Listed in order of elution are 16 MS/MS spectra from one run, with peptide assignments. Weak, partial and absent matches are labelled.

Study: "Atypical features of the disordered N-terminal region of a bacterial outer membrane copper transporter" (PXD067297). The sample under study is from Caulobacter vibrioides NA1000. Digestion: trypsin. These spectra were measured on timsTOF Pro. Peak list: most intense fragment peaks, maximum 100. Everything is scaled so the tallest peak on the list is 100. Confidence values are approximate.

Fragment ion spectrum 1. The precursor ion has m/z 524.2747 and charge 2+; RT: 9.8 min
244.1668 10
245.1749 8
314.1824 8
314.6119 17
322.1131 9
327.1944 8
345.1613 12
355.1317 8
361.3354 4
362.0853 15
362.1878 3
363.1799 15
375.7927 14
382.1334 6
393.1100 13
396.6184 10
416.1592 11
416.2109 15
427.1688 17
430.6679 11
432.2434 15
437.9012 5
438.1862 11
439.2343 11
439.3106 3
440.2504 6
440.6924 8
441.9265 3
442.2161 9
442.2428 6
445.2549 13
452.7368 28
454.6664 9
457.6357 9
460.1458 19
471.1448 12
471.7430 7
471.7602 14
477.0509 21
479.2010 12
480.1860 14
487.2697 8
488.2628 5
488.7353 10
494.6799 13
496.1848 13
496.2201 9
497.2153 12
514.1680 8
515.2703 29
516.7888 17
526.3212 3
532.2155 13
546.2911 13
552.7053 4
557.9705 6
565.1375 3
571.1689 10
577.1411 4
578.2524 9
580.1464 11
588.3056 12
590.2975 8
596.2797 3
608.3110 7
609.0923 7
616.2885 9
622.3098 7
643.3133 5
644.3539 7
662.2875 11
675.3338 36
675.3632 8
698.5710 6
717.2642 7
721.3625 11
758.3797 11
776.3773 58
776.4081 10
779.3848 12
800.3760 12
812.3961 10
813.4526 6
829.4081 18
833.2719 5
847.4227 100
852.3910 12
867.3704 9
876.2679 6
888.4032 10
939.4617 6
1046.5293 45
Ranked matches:
1) TVATSTGSAPR (very strong)
Molecular formula: C42H74N14O17 | Backbone bonds with an ion: 5 of 10
Ion assignments: y5 = 487.2697 | y6 = 588.3056 | y7 = 675.3338 | y9 = 847.4227 | b9 = 776.3773 | y9-H2O = 829.4081 | b9-H2O = 758.3797 | a3 = 244.1668 | p-H2O 2+ = 515.2703

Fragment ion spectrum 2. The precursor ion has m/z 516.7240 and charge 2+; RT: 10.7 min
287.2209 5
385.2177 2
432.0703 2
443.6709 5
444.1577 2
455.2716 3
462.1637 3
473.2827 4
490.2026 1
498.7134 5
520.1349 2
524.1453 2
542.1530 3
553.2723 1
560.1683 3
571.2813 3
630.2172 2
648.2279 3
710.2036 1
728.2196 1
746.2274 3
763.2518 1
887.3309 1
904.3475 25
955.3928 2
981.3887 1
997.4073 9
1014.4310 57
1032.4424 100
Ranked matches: no confident match

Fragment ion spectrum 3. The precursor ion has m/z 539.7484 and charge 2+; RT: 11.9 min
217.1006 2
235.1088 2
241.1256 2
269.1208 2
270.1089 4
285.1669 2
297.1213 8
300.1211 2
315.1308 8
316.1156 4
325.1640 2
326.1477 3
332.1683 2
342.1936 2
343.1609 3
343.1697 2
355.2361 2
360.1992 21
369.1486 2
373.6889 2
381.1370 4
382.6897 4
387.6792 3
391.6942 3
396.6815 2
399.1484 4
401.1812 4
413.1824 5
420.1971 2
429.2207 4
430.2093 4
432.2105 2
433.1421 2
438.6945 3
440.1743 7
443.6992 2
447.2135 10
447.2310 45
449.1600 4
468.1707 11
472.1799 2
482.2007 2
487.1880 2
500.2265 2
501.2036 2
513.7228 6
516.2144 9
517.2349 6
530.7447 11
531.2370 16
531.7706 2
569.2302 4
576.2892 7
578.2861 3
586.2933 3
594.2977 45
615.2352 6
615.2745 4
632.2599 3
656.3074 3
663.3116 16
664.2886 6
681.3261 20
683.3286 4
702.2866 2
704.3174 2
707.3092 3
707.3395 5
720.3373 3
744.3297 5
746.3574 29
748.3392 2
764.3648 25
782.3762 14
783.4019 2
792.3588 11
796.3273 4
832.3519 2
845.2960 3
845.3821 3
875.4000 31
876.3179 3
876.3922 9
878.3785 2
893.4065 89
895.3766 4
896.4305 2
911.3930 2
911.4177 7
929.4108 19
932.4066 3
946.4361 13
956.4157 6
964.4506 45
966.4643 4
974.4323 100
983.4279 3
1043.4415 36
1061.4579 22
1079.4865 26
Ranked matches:
1) NAET[-18.0106]SFSGQR (weak)
2) NAETS[-18.0106]FSGQR (very weak)
Localization is not certain.
Ion assignments, assuming the first: y3 = 360.1992 | y4 = 447.2310 | y5 = 594.2977 | y6 = 681.3261 | y7 = 764.3648 | y7 2+ = 382.6897 | y8 = 893.4065 | y8 2+ = 447.2135 | y9 = 964.4506 | b3 = 315.1308 | b6 = 632.2599 | y2-H2O = 285.1669 | y3-NH3 = 343.1697 | y4-H2O = 429.2207 | y4-NH3 = 430.2093 | y5-H2O = 576.2892 | y6-H2O = 663.3116 | y6-H2O 2+ = 332.1683 | y7-H2O = 746.3574 | y7-H2O 2+ = 373.6889 | y8-H2O = 875.4000 | y8-NH3 = 876.3922 | y8-NH3 2+ = 438.6945 | y9-H2O = 946.4361 | b3-H2O = 297.1213 | b4-NH3 = 381.1370 | b5-NH3 = 468.1707 | b6-NH3 = 615.2352 | b7-NH3 = 702.2866 | p-H2O 2+ = 530.7447 | p-NH3 2+ = 531.2370 | internal-SF = 235.1088 | internal-ET[-18.0106]S = 300.1211

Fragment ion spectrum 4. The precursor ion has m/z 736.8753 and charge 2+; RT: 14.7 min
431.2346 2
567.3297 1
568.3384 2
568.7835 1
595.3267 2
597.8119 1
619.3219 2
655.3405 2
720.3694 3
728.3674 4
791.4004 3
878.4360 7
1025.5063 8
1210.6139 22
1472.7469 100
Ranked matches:
1) YVK[+57.0215]FSATTSQQR (moderate)
Ion assignments: y3 = 431.2346 | y5 = 619.3219 | y6 = 720.3694 | y7 = 791.4004 | y8 = 878.4360 | y9 = 1025.5063 | y10 = 1210.6139 | y11 2+ = 655.3405 | b4 = 595.3267 | a4 = 567.3297 | p-NH3 2+ = 728.3674 | p = 1472.7469

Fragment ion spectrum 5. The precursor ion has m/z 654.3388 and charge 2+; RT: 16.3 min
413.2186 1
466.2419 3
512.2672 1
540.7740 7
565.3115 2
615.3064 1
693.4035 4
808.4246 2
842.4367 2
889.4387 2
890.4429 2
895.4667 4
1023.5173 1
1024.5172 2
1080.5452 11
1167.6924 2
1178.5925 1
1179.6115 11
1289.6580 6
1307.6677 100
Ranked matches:
1) GAVGGASDKVTW[+3.9949]R (strong)
Molecular formula: C55H90N18O19 | Backbone bonds with an ion: 8 of 12
Ion assignments: y3 = 466.2419 | y4 = 565.3115 | y5 = 693.4035 | y6 = 808.4246 | y7 = 895.4667 | y9 = 1023.5173 | y9 2+ = 512.2672 | y10 = 1080.5452 | y10 2+ = 540.7740 | y11 = 1179.6115 | b6 = 413.2186 | b10 = 842.4367 | p = 1307.6677

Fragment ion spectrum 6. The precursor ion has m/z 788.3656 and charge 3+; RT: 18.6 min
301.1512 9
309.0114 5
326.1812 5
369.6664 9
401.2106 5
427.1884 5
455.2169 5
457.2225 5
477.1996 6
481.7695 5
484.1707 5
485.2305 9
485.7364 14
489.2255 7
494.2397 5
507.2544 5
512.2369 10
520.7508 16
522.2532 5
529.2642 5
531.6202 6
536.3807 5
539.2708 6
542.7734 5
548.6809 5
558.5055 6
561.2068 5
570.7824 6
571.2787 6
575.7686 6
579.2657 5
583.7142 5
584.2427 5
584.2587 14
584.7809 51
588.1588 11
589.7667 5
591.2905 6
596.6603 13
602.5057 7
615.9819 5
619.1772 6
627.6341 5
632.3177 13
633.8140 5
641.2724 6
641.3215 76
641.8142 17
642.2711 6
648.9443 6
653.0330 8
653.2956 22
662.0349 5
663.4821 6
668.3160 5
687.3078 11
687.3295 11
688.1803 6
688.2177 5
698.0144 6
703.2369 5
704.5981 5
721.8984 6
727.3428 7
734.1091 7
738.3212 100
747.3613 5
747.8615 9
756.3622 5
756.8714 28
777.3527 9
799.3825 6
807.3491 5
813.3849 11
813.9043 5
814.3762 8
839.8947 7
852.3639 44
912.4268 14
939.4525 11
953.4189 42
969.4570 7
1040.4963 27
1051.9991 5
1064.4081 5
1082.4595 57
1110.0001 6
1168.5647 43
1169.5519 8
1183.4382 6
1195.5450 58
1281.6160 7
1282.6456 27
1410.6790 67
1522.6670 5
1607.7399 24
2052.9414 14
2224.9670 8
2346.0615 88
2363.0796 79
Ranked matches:
1) TC[+57.0215]ARPTPGAGAQIETNPGNC[+57.0215]YK (very strong)
Molecular formula: C97H155N31O34S2 | Backbone bonds with an ion: 13 of 21
Ion assignments: y4 = 584.2427 | y5 = 641.2724 | y6 = 738.3212 | y6 2+ = 369.6664 | y7 = 852.3639 | y8 = 953.4189 | y9 = 1082.4595 | y10 = 1195.5450 | y14 = 1522.6670 | b4 = 489.2255 | b6 = 687.3295 | b9 = 912.4268 | b10 = 969.4570 | b10 2+ = 485.2305 | b11 = 1040.4963 | b11 2+ = 520.7508 | b12 = 1168.5647 | b12 2+ = 584.7809 | b13 = 1281.6160 | b13 2+ = 641.3215 | b14 = 1410.6790 | b15 2+ = 756.3622 | b16 2+ = 813.3849 | y10-NH3 2+ = 589.7667 | y11-H2O 2+ = 653.2956 | b11-NH3 2+ = 512.2369 | b12-H2O 2+ = 575.7686 | b13-H2O 2+ = 632.3177 | b15-H2O 2+ = 747.3613 | b15-NH3 2+ = 747.8615 | b16-H2O = 1607.7399 | p = 2363.0796

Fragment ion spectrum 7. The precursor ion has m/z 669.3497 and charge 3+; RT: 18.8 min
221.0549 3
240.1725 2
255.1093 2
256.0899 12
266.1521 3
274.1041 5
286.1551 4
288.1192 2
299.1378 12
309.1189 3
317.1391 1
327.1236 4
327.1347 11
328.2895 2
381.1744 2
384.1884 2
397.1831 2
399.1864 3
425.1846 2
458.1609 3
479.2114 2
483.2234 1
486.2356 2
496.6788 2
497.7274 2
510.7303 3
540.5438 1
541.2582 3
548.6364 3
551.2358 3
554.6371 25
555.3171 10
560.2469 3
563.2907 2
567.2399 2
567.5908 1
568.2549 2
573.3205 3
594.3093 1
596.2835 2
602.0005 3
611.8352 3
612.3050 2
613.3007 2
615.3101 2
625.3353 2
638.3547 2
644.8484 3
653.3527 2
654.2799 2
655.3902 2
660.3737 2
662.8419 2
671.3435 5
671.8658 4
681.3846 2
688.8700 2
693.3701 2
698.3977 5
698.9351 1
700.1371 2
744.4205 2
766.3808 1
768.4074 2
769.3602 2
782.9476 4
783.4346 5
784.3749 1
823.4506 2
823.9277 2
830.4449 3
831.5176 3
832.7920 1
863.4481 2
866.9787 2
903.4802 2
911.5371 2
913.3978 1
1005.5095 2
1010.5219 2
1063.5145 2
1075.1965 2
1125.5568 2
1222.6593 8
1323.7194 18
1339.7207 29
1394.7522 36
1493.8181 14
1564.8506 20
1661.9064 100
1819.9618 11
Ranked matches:
1) GESAPAVATGD[-18.0106]GVKEPLNRR (very weak)
2) GESAPAVATGDGVKE[-18.0106]PLNRR (very weak)
Localization is not certain.
Ion assignments, assuming the first: y5 = 655.3902 | y11 = 1222.6593 | y11 2+ = 611.8352 | y12 = 1323.7194 | y13 = 1394.7522 | y14 = 1493.8181 | y15 = 1564.8506 | y16 = 1661.9064 | y17 2+ = 866.9787 | y18 = 1819.9618 | b3 = 274.1041 | b7 = 612.3050 | b9 = 784.3749 | y12-H2O 2+ = 653.3527 | y13-H2O 2+ = 688.8700 | b3-H2O = 256.0899 | b4-H2O = 327.1347 | b9-H2O = 766.3808 | internal-ESA = 288.1192

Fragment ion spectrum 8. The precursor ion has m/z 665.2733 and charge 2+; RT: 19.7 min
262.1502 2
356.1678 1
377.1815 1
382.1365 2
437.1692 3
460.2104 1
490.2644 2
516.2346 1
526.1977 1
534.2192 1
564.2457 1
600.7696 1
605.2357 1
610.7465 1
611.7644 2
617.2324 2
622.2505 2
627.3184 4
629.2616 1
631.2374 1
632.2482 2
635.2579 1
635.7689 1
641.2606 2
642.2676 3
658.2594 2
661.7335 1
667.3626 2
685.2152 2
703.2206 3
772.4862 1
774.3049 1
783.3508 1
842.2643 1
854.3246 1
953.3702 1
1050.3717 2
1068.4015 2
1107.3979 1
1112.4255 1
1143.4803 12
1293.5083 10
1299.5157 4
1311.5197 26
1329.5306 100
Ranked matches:
1) ADSYIDHIDSR, carrying a calcium ion in place of two protons (+37.947 Da) at an undetermined site (strong)
Ion assignments: y2 = 262.1502 | y3 = 377.1815 | y4 = 490.2644 | y5 = 627.3184 | y9 = 1143.4803 | b4 = 437.1692 | b6 = 703.2206 | b8 = 953.3702 | b9 = 1068.4015 | y6-NH3 2+ = 382.1365 | b6-H2O = 685.2152

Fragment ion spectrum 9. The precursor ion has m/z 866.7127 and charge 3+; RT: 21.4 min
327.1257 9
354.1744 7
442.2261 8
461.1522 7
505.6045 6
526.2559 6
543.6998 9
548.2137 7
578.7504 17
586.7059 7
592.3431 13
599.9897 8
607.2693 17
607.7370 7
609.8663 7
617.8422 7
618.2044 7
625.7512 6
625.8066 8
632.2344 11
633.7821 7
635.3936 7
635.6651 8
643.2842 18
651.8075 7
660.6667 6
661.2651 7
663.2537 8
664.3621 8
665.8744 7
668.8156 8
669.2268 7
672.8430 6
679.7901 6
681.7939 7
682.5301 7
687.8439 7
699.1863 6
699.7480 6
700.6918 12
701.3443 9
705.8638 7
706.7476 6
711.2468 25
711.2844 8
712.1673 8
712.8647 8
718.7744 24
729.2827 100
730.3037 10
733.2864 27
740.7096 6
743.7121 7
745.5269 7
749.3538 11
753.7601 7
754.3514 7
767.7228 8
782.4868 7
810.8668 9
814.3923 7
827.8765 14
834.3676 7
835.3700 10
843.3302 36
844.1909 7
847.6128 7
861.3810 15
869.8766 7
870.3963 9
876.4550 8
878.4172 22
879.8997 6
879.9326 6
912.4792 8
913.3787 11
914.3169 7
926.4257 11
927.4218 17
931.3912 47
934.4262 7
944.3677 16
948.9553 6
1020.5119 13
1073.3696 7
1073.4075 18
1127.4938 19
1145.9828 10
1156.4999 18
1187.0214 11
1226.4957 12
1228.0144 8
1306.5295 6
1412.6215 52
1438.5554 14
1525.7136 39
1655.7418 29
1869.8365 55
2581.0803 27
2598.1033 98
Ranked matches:
1) EDTC[+57.0215]ARPTPGAGAQIETNPGNC[+47.9847]YK (very weak)
Ion assignments: y5 = 632.2344 | y6 = 729.2827 | y7 = 843.3302 | y8 = 944.3677 | y9 = 1073.4075 | y16 2+ = 834.3676 | b6 = 733.2864 | b8 = 931.3912 | b11 = 1156.4999 | b11 2+ = 578.7504 | b12 2+ = 607.2693 | b14 = 1412.6215 | b15 = 1525.7136 | b16 2+ = 827.8765 | b17 2+ = 878.4172 | b18 = 1869.8365 | b23 2+ = 1226.4957 | b8-H2O = 913.3787 | b13-H2O 2+ = 633.7821 | b15-H2O 2+ = 754.3514 | b17-NH3 2+ = 869.8766 | b18-H2O 2+ = 926.4257 | p = 2598.1033 | internal-PGAGA = 354.1744 | internal-AQIE = 442.2261

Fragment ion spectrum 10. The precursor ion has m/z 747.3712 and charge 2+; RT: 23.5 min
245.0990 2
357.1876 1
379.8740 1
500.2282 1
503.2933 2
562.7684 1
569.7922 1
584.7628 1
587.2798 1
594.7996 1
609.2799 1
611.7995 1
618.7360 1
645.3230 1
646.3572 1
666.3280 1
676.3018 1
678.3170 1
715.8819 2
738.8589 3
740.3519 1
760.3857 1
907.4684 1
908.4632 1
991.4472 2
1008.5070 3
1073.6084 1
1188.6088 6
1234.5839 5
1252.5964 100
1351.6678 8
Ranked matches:
1) AAVPM[+15.9949]TFDAAGK[+57.0215]NK (very weak)
Ion assignments: y4 = 503.2933 | y7 = 760.3857 | y8 = 907.4684 | y9 = 1008.5070 | y11 = 1252.5964 | y12 = 1351.6678 | b6 = 587.2798 | b10 = 991.4472 | y11-H2O = 1234.5839 | p-NH3 2+ = 738.8589 | internal-GK[+57.0215]N = 357.1876

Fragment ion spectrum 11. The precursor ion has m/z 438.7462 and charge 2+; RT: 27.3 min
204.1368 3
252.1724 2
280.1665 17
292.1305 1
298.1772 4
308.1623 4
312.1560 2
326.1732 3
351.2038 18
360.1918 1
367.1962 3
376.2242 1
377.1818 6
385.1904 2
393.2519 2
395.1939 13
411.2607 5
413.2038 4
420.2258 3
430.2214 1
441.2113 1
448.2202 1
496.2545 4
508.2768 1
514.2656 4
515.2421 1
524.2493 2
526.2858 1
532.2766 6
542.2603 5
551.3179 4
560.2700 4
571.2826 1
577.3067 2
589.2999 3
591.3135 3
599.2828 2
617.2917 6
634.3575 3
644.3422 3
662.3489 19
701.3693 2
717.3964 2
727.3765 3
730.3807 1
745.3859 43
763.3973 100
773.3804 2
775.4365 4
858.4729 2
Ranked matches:
1) IET[-18.0106]ISFGK (moderate)
2) IE[-18.0106]TISFGK (very weak)
Localization is not certain.
Ion assignments, assuming the first: y2 = 204.1368 | y3 = 351.2038 | y5 = 551.3179 | y6 = 634.3575 | y7 = 763.3973 | b3 = 326.1732 | b5 = 526.2858 | b7 = 730.3807 | y4-H2O = 420.2258 | y7-H2O = 745.3859 | b3-H2O = 308.1623 | b5-H2O = 508.2768 | a3 = 298.1772 | internal-SFG = 292.1305 | internal-ET[-18.0106]IS = 413.2038

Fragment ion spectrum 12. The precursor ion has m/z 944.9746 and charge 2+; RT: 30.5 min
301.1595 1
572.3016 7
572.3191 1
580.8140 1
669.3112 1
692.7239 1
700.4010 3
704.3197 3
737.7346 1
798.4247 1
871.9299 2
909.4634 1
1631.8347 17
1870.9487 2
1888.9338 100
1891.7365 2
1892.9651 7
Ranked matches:
1) AGEPTTFAWQ[+0.9840]VKPGAEAK (strong)
Molecular formula: C86H129N21O27 | Backbone bonds with an ion: 6 of 17
Ion assignments: y6 = 572.3016 | y7 = 700.4010 | y15 = 1631.8347 | y17 2+ = 909.4634 | b7 = 704.3197 | b17 2+ = 871.9299 | p = 1888.9338

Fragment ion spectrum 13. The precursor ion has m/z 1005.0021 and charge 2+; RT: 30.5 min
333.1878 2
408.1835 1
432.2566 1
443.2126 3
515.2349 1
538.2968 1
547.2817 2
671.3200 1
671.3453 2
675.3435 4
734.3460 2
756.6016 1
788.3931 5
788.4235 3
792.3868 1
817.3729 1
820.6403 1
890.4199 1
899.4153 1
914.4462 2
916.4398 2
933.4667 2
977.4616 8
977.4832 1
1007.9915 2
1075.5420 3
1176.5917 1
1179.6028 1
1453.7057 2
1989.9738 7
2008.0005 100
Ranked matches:
1) LANGSIDYVVSTNQN[+0.9840]VASR (strong)
Molecular formula: C84H137N25O32 | Backbone bonds with an ion: 9 of 18
Ion assignments: y3 = 333.1878 | y4 = 432.2566 | y5 = 547.2817 | y6 = 675.3435 | y8 = 890.4199 | y9 = 977.4616 | y13 = 1453.7057 | b7 = 671.3453 | b9 = 933.4667 | b6-H2O = 538.2968 | b8-NH3 = 817.3729 | b9-NH3 = 916.4398

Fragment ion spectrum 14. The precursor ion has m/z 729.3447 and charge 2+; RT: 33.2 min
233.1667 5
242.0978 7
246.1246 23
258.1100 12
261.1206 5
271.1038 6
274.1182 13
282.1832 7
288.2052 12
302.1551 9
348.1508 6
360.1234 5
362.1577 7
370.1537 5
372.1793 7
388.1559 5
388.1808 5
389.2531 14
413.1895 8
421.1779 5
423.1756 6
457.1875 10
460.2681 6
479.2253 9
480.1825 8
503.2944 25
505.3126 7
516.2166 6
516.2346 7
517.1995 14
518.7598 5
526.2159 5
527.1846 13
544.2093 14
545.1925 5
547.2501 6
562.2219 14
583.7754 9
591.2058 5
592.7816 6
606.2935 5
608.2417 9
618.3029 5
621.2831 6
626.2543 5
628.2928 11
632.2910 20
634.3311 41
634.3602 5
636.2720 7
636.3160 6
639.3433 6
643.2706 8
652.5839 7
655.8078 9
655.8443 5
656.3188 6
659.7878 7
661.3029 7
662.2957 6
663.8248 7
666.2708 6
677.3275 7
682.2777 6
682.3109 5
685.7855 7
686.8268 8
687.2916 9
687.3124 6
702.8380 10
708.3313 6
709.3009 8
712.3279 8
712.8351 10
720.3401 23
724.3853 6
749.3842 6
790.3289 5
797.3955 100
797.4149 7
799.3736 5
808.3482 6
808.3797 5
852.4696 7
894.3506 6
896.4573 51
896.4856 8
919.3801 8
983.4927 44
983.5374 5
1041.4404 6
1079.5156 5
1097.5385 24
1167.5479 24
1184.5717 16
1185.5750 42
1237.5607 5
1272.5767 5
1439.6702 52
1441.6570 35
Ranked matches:
1) SWSNSVYMNTLR (very strong)
Molecular formula: C63H96N18O20S | Backbone bonds with an ion: 9 of 11
Ion assignments: y2 = 288.2052 | y3 = 389.2531 | y4 = 503.2944 | y5 = 634.3311 | y6 = 797.3955 | y7 = 896.4573 | y8 = 983.4927 | y9 = 1097.5385 | y10 = 1184.5717 | y10 2+ = 592.7816 | b2 = 274.1182 | b5 = 562.2219 | b6 = 661.3029 | y9-H2O = 1079.5156 | y10-NH3 = 1167.5479 | y10-H2O 2+ = 583.7754 | y11-NH3 2+ = 677.3275 | b4-H2O = 457.1875 | b5-H2O = 544.2093 | b5-NH3 = 545.1925 | a2 = 246.1246 | p-H2O 2+ = 720.3401 | internal-SNSV = 388.1808

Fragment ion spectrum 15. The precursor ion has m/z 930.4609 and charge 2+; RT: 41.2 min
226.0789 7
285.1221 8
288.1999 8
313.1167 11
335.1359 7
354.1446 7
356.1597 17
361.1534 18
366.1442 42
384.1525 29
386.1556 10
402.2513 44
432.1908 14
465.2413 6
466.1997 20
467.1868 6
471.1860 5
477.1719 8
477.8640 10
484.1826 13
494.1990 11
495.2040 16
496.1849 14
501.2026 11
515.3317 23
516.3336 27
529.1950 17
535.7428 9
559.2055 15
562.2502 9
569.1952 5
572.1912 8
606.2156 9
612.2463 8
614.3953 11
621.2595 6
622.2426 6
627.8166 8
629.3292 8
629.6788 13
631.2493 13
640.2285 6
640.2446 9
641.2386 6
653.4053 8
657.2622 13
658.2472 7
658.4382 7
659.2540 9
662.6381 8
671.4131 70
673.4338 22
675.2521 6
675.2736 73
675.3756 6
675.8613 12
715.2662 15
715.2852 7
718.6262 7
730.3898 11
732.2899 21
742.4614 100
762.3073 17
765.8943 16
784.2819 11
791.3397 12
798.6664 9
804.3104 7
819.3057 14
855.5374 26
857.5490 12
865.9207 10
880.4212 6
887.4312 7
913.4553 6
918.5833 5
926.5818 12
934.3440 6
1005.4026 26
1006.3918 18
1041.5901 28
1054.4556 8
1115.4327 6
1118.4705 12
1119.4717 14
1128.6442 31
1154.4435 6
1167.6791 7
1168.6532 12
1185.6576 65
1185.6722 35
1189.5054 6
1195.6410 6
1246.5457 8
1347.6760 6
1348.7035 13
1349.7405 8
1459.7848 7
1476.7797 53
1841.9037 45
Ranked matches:
1) D[-18.0106]GASAQYGSDAIAGVINLR (moderate)
2) DGAS[-18.0106]AQYGSDAIAGVINLR (very weak)
Localization is not certain.
Ion assignments, assuming the first: y2 = 288.1999 | y3 = 402.2513 | y4 = 515.3317 | y5 = 614.3953 | y6 = 671.4131 | y7 = 742.4614 | y8 = 855.5374 | y9 = 926.5818 | y10 = 1041.5901 | y11 = 1128.6442 | y12 = 1185.6576 | y13 = 1348.7035 | y14 = 1476.7797 | b3 = 226.0789 | b4 = 313.1167 | b5 = 384.1525 | b7 = 675.2736 | b8 = 732.2899 | b10 = 934.3440 | b11 = 1005.4026 | b12 = 1118.4705 | b13 = 1189.5054 | b14 = 1246.5457 | y12-NH3 = 1168.6532 | y14-NH3 2+ = 730.3898 | y15-NH3 2+ = 765.8943 | b5-H2O = 366.1442 | b6-H2O = 494.1990 | b7-H2O = 657.2622 | b7-NH3 = 658.2472 | b8-NH3 = 715.2662 | b12 isotope = 1119.4717

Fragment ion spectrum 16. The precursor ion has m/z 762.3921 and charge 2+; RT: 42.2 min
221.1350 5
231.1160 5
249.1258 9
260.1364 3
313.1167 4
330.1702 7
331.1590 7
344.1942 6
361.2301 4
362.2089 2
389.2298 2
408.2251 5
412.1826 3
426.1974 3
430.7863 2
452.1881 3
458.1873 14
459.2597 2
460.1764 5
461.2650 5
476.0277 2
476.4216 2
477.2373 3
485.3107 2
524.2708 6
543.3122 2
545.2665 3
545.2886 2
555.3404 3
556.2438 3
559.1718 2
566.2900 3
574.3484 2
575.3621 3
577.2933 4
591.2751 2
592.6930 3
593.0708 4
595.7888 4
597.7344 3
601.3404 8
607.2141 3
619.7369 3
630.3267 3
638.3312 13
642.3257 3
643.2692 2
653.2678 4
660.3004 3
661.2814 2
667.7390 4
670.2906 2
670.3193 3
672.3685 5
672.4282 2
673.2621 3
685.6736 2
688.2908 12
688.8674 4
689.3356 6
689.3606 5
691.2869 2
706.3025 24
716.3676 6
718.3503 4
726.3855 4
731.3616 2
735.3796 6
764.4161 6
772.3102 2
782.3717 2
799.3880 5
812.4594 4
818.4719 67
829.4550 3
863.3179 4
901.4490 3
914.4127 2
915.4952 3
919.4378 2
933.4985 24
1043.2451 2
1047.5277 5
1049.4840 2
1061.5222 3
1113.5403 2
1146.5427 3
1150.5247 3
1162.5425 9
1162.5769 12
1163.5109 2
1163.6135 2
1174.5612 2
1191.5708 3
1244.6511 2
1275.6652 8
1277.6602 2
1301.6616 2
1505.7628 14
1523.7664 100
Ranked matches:
1) FTLDNN[+0.9840]PFLTAAAK (very strong)
Molecular formula: C70H106N16O22 | Backbone bonds with an ion: 8 of 13
Ion assignments: y5 = 461.2650 | y6 = 574.3484 | y8 = 818.4719 | y9 = 933.4985 | y10 = 1047.5277 | y10 2+ = 524.2708 | y11 = 1162.5769 | y12 = 1275.6652 | y12 2+ = 638.3312 | y13 2+ = 688.8674 | b2 = 249.1258 | b3 = 362.2089 | b4 = 477.2373 | b5 = 591.2751 | b6 = 706.3025 | y9-H2O = 915.4952 | b2-H2O = 231.1160 | b3-H2O = 344.1942 | b6-H2O = 688.2908 | b10-H2O = 1146.5427 | p = 1523.7664 | internal-LDNN[+0.9840] = 458.1873 | internal-PFLT = 459.2597